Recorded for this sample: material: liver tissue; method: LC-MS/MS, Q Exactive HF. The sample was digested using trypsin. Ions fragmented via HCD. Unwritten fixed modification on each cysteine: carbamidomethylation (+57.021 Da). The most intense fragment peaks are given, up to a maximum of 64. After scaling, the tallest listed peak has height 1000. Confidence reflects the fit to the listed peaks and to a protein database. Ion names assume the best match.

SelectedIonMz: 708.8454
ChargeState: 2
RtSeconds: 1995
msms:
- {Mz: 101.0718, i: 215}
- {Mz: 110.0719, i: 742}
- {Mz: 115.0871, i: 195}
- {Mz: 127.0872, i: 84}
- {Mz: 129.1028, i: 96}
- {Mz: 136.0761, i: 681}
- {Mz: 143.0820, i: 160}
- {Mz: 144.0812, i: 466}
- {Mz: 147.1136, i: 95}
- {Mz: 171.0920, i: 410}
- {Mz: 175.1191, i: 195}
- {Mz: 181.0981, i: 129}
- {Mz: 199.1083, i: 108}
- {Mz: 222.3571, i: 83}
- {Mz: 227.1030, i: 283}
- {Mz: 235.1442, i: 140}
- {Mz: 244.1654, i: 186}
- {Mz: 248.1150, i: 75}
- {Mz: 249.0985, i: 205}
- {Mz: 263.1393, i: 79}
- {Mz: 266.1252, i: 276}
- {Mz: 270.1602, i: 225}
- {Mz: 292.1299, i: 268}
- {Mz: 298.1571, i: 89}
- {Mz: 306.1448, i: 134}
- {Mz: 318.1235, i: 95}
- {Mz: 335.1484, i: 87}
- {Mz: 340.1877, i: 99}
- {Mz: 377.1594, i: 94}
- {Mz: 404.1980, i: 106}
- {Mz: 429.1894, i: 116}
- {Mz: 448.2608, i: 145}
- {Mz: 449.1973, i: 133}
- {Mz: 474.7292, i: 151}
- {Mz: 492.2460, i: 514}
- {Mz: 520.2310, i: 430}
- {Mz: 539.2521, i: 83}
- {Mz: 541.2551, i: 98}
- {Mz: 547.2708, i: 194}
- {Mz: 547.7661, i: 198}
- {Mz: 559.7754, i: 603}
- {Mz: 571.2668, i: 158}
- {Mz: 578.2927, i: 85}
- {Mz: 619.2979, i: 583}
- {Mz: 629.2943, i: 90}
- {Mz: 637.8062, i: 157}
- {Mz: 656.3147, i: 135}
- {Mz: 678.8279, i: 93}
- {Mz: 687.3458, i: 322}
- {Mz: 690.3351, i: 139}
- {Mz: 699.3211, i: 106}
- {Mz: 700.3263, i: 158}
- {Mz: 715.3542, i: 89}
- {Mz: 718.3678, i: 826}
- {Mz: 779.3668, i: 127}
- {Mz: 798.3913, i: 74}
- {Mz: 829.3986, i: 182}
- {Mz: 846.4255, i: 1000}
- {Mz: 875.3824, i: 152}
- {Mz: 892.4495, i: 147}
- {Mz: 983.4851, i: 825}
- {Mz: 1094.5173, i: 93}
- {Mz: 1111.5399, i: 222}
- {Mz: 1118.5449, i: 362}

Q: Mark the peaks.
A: 101.0718 Q immonium; 110.0719 H immonium; 115.0871 a1; 136.0761 Y immonium; 143.0820 b1; 175.1191 y1; 266.1252 internal QH; 292.1299 internal YQ; 306.1448 b2; 318.1235 y2-NH3; 335.1484 y2; 429.1894 internal YQH; 449.1973 y3; 492.2460 y8(2+); 520.2310 y4; 547.7661 y9-NH3(2+); 571.2668 b4; 619.2979 y5; 629.2943 y10-NH3(2+); 637.8062 y10(2+); 699.3211 b5; 700.3263 parent-NH3(2+); 718.3678 y6; 798.3913 b6; 829.3986 y7-NH3; 846.4255 y7; 983.4851 y8; 1094.5173 y9-NH3; 1111.5399 y9

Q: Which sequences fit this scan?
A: (carb)-VYQHQVVANCR - confident